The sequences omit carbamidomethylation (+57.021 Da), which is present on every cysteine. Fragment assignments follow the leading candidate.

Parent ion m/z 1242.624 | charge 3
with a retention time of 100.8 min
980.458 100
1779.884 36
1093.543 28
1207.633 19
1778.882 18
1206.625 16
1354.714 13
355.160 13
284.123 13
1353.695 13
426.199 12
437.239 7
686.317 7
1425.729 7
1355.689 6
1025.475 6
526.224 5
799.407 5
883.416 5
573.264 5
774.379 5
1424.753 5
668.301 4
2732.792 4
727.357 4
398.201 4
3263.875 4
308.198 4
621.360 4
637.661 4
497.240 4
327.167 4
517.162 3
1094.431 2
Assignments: 980.458 y8, 1093.543 y9 +L, 1206.625 y10 +L, 1353.695 y11 +F, 1778.882 y16, 686.317 b6, 526.224 b4-H2O, 668.301 b6-H2O, 284.123 internal EGP, 308.198 internal PPI, 355.160 internal APEG, 426.199 internal PEGAA, 437.239 internal PPIE, 573.264 internal PEGAAF, 621.360 internal PPIELA, 1207.633 y10 isotope, 1779.884 y16 isotope
Plausible peptides:
1. EWLDAALNEVEGPPIELAPEGAAFLLPSCNSFLR | probable, 90%
PTMs: only the fixed ones
Molecular formula: C169H257N41O52S
Intensity explained: 78%
Bond coverage: 6 of 33
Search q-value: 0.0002
Organism: Phaeodactylum tricornutum
Order taken from the database: E1-A6, L7-A18, P19-A23, P27-R34

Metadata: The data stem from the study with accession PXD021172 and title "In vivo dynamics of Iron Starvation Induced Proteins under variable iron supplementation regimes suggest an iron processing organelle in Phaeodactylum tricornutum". The sample material stems from Phaeodactylum tricornutum. The sample: material: cells. The digestion used trypsin. Instrument: Q Exactive Plus.